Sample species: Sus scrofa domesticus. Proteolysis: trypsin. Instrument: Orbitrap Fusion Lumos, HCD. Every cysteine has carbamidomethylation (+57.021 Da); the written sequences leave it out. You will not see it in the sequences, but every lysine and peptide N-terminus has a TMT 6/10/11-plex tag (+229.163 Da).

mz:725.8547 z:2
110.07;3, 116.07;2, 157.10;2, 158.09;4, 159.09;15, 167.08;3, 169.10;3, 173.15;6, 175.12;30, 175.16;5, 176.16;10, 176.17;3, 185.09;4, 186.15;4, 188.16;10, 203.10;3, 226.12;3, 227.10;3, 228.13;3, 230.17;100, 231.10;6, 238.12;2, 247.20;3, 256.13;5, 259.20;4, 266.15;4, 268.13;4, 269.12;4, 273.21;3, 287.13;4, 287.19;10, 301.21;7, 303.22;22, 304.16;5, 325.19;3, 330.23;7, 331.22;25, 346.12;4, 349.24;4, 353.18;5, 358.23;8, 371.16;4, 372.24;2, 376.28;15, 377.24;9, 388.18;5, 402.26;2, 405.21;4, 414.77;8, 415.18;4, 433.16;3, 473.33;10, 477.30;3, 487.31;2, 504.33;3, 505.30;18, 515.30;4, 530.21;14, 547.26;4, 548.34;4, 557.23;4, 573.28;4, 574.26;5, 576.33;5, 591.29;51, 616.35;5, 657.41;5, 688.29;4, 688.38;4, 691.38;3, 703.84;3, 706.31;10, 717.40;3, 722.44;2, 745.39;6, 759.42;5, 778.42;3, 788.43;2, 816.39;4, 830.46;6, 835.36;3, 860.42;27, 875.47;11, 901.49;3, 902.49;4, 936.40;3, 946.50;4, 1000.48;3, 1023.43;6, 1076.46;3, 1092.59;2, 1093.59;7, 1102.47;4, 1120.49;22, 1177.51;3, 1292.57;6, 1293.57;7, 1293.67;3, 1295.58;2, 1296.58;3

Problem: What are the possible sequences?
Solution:
- TPSTEDWTER	firm

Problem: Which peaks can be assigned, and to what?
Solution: y_1-NH3 (158.09); W immonium (159.09); y_1 (175.12); cleaved tag (230.17); y_2-NH3 (287.13); a_1 (303.22); y_2 (304.16); b_1 (331.22); int(TED) (346.12); y_3-NH3 (388.18); y_3 (405.21); int(PSTE) (415.18); int(STED) (433.16); a_3 (487.31); b_3 (515.30); int(PSTED) (530.21); y_4-H2O (573.28); y_4-NH3 (574.26); y_4 (591.29); b_4 (616.35); y_5 (706.31); a_5 (717.40); b_5 (745.39); y_6 (835.36); b_6 (860.42); y_7 (936.40); y_8 (1023.43); y_9-H2O (1102.47); y_9 (1120.49)
Apparently also in the isolation window: FQAPSGEEK (2+, m/z 725.90): y_1 (376.28); b_2 (505.30); b_3 (576.33); y_4 (691.38); y_5 (778.42); y_6 (875.47); y_7 (946.50)